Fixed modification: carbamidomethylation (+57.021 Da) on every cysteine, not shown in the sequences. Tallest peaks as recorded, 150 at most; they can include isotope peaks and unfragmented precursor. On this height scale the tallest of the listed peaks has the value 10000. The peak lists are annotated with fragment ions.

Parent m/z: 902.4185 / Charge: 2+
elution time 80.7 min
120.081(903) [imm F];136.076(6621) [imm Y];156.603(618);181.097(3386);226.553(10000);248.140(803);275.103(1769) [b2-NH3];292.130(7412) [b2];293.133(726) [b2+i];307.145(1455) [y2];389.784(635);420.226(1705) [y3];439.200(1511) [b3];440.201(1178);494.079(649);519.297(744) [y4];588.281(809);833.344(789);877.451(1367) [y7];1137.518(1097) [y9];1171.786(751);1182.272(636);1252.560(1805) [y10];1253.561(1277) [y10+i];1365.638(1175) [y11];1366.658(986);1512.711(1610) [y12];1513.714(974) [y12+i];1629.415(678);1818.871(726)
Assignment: YQFLDMETEQVLCK
P(correct): 99%
Modified residues: only the fixed ones
Formula: C79H122N18O26S2
Calculated monoisotopic mass: 1802.8219 Da
Precursor mass error: +0.3 ppm
Share of listed intensity explained: 59%
Bond coverage: 8 of 13
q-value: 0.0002
Protein: Acetate kinase (ackA, A0A1M7TBT8)
Residues: 15-28
Species: Fervidobacterium gondwanense
Observed mass: 1802.822 Da
Stretches of unproven order: Y1-Q2, M6-E7, T8-Q10, C13-K14

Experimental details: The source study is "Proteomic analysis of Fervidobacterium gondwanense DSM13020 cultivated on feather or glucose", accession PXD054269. Organism(s): Fervidobacterium gondwanense DSM 13020. Sample conditions: strain: DSM 13020; genome: CP126501. Proteolytic enzyme: trypsin. Measurements were performed with Orbitrap Exploris 480 as the instrument.